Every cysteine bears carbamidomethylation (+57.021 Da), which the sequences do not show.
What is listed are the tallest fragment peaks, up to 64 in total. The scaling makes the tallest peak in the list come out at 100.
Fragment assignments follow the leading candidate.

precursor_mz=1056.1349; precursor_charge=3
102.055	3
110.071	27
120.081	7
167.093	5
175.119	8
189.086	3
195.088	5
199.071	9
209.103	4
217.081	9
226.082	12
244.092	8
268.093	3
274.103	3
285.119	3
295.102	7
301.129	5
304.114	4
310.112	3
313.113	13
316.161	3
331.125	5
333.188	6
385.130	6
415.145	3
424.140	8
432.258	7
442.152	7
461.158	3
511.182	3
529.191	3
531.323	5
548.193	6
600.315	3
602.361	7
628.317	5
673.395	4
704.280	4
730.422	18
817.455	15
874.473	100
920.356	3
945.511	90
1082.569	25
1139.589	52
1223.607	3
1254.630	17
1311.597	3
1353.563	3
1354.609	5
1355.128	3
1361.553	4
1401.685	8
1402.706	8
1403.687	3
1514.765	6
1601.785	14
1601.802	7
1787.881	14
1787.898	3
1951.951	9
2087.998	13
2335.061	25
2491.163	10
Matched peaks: {"y10": 874.473, "y11": 945.511, "y13": 1139.589, "Imm-H": 110.071, "y22": 2335.061, "y12": 1082.569, "y8": 730.422, "y9": 817.455, "y18": 1787.881, "y20": 2087.998, "b3-18": 313.113, "b2-18": 226.082, "y24": 2491.163, "internal SE": 217.081, "internal SE-18": 199.071, "y15": 1401.685, "b2": 244.092, "y1": 175.119, "y6": 602.361, "y4": 432.258, "b4-18": 442.152, "y17": 1601.802, "Imm-F": 120.081, "y3": 333.188, "internal SCH": 385.130, "internal SCHY": 548.193, "y16": 1514.765, "internal HY": 301.129, "b3": 331.125, "y5": 531.323, "internal GH": 195.088, "internal GH-28": 167.093, "y7": 673.395, "internal HA": 209.103, "internal SES": 304.114, "a1": 102.055, "y3-17": 316.161, "b5-18": 529.191, "internal CHY": 461.158, "internal DGH": 310.112, "internal SE-28": 189.086, "internal SEG": 274.103}
Candidate: ENSESEGVSCHYWSLFDGHAGSGAAVVASR
Confidence: very strong, 99%
Chemical formula: C134H196N40O48S | Monoisotopic mass: 3165.3846 Da | Error: -0.6 ppm | Share of listed intensity explained: 83% | Bond coverage: 21 of 29 | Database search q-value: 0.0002 | Neutral mass: 3165.383 Da

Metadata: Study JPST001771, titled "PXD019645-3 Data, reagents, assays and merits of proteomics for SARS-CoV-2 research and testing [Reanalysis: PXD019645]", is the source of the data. Experimental condition: material: cells. The digest was prepared with trypsin. Which instrument? Orbitrap Fusion Lumos.